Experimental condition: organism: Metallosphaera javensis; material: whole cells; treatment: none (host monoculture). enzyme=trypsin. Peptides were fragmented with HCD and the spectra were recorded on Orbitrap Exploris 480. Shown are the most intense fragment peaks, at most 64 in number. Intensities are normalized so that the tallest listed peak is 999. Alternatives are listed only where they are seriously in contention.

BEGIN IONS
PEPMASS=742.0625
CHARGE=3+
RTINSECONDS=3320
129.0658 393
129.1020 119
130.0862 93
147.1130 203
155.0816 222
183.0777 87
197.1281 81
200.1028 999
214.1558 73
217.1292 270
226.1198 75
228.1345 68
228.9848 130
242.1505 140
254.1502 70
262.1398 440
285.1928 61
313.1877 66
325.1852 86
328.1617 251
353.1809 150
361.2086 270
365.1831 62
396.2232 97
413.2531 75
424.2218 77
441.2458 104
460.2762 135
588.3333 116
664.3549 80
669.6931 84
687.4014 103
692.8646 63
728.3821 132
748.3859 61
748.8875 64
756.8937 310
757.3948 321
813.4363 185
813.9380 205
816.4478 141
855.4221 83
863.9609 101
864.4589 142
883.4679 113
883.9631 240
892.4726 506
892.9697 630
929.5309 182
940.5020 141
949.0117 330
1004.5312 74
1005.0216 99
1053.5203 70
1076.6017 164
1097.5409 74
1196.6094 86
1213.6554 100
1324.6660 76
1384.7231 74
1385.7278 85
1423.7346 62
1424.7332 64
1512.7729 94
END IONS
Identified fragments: y1 147.1130, y2 262.1398, y3 361.2086, y4 460.2762, y5 588.3333, y6 687.4014, y7 816.4478, y8 929.5309, y9 1076.6017, y10 1213.6554, y11(2+) 664.3549, y12 1384.7231, y12(2+) 692.8646, y13(2+) 728.3821, y14 1512.7729, y14(2+) 756.8937, y15(2+) 813.4363, y16(2+) 863.9609, y17(2+) 892.4726, y18(2+) 949.0117, b2 129.0658, b3 200.1028, b4 328.1617, b5 441.2458, y1-H2O 129.1020, y1-NH3 130.0862, y14-NH3(2+) 748.3859, y17-H2O(2+) 883.4679, y17-NH3(2+) 883.9631, y18-NH3(2+) 940.5020, y19-NH3(2+) 1004.5312, b5-NH3 424.2218, a5 413.2531, QL-CO internal 214.1558, VQ internal 228.1345, QL internal 242.1505, AQL internal 313.1877, y14-NH3(2+) M+1 748.8875, y14(2+) M+1 757.3948, y15(2+) M+1 813.9380, y16(2+) M+1 864.4589, y17(2+) M+1 892.9697, y12 M+1 1385.7278
Interpretation: GAAQLGTLGAGNHFLEVQVVDK (99%)
Theoretical neutral mass: 2223.1648 Da
Matched intensity: 80%
Backbone bonds with an ion: 20 of 21
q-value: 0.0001
Residues the ladder does not order: G1-A2